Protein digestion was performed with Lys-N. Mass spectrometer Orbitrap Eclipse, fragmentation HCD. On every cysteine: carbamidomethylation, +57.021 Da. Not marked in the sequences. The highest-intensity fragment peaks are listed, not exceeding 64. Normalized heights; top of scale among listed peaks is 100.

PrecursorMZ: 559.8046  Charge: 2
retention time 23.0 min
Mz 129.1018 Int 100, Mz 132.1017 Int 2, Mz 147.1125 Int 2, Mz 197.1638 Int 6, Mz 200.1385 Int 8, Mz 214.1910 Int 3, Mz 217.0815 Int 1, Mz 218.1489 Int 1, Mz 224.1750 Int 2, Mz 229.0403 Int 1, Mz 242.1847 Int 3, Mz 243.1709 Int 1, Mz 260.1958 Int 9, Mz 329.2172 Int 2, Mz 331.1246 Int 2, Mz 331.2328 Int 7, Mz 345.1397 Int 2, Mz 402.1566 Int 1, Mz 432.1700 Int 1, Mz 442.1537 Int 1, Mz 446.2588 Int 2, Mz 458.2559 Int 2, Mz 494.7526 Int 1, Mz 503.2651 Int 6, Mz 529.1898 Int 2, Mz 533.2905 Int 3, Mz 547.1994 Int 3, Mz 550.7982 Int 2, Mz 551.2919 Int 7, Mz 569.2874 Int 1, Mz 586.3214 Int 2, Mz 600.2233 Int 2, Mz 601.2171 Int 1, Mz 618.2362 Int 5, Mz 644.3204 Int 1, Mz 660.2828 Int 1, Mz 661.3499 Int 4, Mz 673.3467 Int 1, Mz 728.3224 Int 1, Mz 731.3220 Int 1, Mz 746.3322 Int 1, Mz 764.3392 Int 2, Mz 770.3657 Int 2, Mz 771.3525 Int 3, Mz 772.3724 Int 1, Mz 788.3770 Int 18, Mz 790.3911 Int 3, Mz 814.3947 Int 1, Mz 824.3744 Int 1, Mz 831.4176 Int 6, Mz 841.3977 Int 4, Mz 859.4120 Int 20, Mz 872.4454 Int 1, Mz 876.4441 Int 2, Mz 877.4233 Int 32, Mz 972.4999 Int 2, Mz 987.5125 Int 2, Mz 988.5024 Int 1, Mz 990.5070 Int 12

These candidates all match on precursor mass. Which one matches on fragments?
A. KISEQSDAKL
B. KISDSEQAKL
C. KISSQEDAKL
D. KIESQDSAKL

The peptide is KISEQSDAKL (A). The b and y ion matches total 17 for A, 11 for B, 13 for C and 13 for D.

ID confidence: very strong
Annotated peaks: 132.1017 y(1), 260.1958 y(2), 331.2328 y(3), 446.2588 y(4), 533.2905 y(5), 661.3499 y(6), 790.3911 y(7), 877.4233 y(8), 990.5070 y(9), 242.1847 b(2), 329.2172 b(3), 458.2559 b(4), 586.3214 b(5), 673.3467 b(6), 788.3770 b(7), 859.4120 b(8), 987.5125 b(9), 243.1709 y(2)-NH3, 644.3204 y(6)-NH3, 972.4999 y(9)-H2O, 224.1750 b(2)-H2O, 569.2874 b(5)-NH3, 770.3657 b(7)-H2O, 771.3525 b(7)-NH3, 841.3977 b(8)-H2O, 214.1910 a(2), 831.4176 a(8), 550.7982 p-H2O²⁺, 551.2919 p-NH3²⁺, 200.1385 int AK, 217.0815 int SE, 331.1246 int QSD, 345.1397 int SEQ, 432.1700 int SEQS